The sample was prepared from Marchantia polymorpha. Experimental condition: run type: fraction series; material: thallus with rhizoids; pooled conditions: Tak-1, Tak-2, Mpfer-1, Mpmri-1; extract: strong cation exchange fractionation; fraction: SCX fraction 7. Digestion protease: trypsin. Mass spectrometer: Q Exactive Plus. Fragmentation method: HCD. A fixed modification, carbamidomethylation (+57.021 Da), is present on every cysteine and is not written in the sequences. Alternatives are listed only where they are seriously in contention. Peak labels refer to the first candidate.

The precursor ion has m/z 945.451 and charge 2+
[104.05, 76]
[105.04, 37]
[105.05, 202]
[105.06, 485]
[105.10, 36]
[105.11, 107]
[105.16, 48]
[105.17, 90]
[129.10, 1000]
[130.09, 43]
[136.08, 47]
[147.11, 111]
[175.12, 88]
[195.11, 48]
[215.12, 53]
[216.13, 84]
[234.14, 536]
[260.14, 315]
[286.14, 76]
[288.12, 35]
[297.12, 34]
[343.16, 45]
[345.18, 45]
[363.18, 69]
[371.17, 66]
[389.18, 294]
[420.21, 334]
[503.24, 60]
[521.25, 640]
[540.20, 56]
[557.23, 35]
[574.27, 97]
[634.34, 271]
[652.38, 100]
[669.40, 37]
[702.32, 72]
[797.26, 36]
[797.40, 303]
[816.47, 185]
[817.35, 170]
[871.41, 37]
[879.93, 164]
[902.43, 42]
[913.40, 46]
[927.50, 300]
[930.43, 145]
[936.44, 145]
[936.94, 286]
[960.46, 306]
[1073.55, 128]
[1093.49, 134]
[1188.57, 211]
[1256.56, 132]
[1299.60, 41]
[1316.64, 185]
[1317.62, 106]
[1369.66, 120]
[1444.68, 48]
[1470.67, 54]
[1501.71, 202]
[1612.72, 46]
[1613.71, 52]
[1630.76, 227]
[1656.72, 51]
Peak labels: 147.11 is y1 +K, 234.14 is y2 +S, 363.18 is y3 +E, 420.21 is y4 +G, 521.25 is y5 +T, 634.34 is y6 +I, 797.40 is y7 +Y, 960.46 is y8 +Y, 1073.55 is y9 +I, 1188.57 is y10 +D, 1316.64 is y11 +Q, 1444.68 is y12 +Q, 1501.71 is y13 +G, 1630.76 is y14 +E, 879.93 is y15²⁺ +K, 260.14 is b2 +MK, 389.18 is b3 +E, 574.27 is b5 +GQ, 702.32 is b6 +Q, 817.35 is b7 +D, 930.43 is b8 +I, 1093.49 is b9 +Y, 1256.56 is b10 +Y, 129.10 is y1-H2O, 130.09 is y1-NH3, 216.13 is y2-H2O, 345.18 is y3-H2O, 1299.60 is y11-NH3, 1613.71 is y14-NH3, 871.41 is y15-NH3²⁺, 371.17 is b3-H2O, 557.23 is b5-NH3, 913.40 is b8-NH3, 936.44 is p-H2O²⁺, 936.94 is p-NH3²⁺, 288.12 is internal TGE, 104.05 is imm. M, 136.08 is imm. Y
Assignment: MKEGQQDIYYITGESK
ID confidence: confident
Explained intensity: 74% | From protein: Histidine kinase/HSP90-like ATPase domain-containing protein (AXG93_4689s1050, A0A176WK91) | Residues: 459-474